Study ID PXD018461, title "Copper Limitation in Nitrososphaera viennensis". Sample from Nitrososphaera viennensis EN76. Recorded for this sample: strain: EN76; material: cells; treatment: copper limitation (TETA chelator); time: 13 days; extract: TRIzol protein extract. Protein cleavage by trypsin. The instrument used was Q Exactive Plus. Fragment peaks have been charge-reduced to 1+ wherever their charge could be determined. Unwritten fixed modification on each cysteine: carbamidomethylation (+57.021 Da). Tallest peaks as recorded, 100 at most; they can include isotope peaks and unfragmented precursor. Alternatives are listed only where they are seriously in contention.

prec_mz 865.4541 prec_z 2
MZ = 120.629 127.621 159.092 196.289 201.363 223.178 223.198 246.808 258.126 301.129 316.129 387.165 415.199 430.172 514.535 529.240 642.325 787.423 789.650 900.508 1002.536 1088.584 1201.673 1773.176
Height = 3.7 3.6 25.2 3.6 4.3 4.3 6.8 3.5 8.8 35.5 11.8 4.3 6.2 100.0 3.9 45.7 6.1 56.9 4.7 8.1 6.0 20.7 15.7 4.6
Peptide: (+43.01)-AWEVLSTLPEAELTK (tentative)
Neutral mass: 1728.894 Da
Peaks accounted for: y7 at 787.423; y8 at 900.508; y10 at 1088.584; y11 at 1201.673; b2 at 301.129; b3 at 430.172; b4 at 529.240; b5 at 642.325; internal WE at 316.129; internal WEV at 415.199; imm W at 159.092